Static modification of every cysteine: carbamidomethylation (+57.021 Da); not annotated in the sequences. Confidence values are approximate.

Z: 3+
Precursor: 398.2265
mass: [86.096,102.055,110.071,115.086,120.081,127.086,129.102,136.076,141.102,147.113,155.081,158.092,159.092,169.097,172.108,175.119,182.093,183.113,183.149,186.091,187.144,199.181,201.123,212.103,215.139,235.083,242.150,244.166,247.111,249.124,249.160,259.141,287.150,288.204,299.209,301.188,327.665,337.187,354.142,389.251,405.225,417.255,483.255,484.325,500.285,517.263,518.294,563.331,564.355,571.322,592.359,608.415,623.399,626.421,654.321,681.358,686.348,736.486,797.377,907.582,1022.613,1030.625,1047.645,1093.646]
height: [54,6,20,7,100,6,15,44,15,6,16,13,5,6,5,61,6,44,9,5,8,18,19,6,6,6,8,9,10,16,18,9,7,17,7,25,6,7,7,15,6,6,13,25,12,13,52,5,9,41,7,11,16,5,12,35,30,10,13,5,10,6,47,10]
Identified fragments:
| m/z | ion |
|---|---|
| 147.113 | y1 +K |
| 244.166 | y2 +P |
| 301.188 | y3 +G |
| 517.263 | y5 +TD |
| 654.321 | y6 +H |
| 327.665 | y6++ |
| 129.102 | y1-H2O |
| 199.181 | a2 |
| 86.096 | imm L/I |
| 110.071 | imm H |
Interpretation: LLQALHTDGPK - very likely
Modified residues: none; Formula: C53H89N15O16; Calculated mass: 1191.6612 Da; Bond coverage: 5 of 10; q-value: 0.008; Source protein: Midasin (Mdn1, A2ANY6); Position in protein: 3342-3352; Taxon: Mus musculus; Precursor neutral mass: 1191.658 Da; Order not fixed by the main ion series: L1-L5, T7-D8

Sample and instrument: Source species: Mus musculus. Conditions of this sample: strain: EGFP-SSC cell line; material: spermatogonial stem cell lysate; treatment: H3K9me2 peptide bait; time: 48 h differentiation co-culture; extract: biotin-streptavidin peptide pull-down, on-bead digest. Proteolysis was carried out with trypsin. Tandem mass spectra were obtained on Orbitrap Fusion Lumos. Peaks come from MaxQuant's processed lists, in which most multiply charged fragments are given as 1+.